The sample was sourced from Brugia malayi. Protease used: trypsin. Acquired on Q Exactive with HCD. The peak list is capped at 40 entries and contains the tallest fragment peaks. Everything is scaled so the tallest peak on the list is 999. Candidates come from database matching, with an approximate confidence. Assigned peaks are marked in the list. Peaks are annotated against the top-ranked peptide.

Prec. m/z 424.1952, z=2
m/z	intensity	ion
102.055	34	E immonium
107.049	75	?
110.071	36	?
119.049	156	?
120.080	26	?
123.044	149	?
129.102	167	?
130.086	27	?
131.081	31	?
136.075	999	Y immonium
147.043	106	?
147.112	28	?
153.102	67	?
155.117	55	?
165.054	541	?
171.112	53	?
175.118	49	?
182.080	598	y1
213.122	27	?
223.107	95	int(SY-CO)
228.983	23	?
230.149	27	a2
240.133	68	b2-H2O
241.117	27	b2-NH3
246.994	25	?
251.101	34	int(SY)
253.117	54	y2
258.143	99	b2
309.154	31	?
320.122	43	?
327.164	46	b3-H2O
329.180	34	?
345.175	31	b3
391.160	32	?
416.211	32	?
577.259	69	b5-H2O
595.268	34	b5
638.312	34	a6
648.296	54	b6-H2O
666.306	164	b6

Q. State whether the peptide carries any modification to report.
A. No modifications to list.

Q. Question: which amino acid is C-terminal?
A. Y = tyrosine.

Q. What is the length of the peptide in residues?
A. The peptide has 7 residues.

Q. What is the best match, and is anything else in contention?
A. KESYSAY (confidence 95%)